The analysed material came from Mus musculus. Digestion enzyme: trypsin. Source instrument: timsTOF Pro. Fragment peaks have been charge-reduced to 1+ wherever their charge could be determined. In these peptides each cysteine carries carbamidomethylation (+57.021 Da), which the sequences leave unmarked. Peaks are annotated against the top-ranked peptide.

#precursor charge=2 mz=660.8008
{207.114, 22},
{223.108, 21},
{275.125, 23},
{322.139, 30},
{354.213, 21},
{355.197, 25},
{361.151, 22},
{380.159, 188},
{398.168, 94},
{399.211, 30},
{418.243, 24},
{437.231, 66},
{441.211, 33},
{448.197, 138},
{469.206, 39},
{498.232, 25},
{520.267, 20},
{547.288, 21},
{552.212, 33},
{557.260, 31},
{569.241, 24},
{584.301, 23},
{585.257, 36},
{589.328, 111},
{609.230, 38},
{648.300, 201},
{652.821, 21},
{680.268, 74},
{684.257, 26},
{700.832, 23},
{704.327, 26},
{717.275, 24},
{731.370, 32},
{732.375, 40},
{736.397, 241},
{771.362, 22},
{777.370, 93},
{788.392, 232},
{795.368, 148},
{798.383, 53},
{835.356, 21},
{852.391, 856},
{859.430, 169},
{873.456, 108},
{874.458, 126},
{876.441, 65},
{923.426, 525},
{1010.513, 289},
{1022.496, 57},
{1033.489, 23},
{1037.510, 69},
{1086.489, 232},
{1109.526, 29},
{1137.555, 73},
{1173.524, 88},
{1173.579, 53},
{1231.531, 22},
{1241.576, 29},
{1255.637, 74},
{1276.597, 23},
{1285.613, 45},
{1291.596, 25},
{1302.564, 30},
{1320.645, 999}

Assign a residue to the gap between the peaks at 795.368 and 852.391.
The separation is 57.023, consistent with glycine (G) at residue mass 57.021.

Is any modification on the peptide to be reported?
Affirmative: oxidation on M8.

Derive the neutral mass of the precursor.
1319.587 Da = 2 × (m/z − 1.00728).

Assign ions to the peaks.
207.114 a2; 322.139 int SYA; 354.213 y3-18; 355.197 y3-17; 380.159 b3-18; 398.168 b3; 441.211 a4; 469.206 b4; 552.212 int FEM[Oxidation]Q; 584.301 y5-64; 648.300 y5; 731.370 y6-64; 788.392 y7-64; 795.368 y6; 835.356 y7-17; 852.391 y7; 859.430 y8-64; 923.426 y8; 1022.496 y9-64; 1086.489 y9; 1109.526 y10-64; 1173.524 y10

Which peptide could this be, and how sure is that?
FSYAGFEM[Oxidation]QPK
Conf.: 99%